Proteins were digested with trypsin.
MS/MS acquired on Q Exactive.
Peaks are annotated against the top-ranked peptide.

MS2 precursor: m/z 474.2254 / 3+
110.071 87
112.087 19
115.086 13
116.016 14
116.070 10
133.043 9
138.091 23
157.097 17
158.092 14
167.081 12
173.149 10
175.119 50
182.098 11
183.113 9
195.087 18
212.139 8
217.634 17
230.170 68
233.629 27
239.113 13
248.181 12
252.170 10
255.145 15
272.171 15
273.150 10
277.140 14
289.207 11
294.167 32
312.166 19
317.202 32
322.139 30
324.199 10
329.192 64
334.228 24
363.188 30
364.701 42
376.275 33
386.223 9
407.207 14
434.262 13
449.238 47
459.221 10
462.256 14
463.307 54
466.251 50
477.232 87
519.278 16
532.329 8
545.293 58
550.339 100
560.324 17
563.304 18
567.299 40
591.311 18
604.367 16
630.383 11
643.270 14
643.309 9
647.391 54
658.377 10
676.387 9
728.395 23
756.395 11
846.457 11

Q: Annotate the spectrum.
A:
175.119: y1+
272.171: y2+
329.192: y3+
466.251: y4+
233.629: y4++
567.299: y5+
317.202: b1+
477.232: b2+
158.092: y1-NH3+
255.145: y2-NH3+
312.166: y3-NH3+
846.457: y8-H3PO4+
459.221: b2-H2O+
643.309: b4-H3PO4+
756.395: b5-H3PO4+
289.207: a1+
449.238: a2+
110.071: H immonium
112.087: R-NH3 immonium
133.043: C(cam) immonium
230.170: intact tag

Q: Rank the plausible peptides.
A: (tmt)-SC(cam)PS(ph)ITHGPR [near certain]

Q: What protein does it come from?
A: FERM domain-containing protein 5 (FRMD5, Q7Z6J6), residues 351 to 360.

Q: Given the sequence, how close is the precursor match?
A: Calculated m/z: 474.2250; error: +0.8 ppm.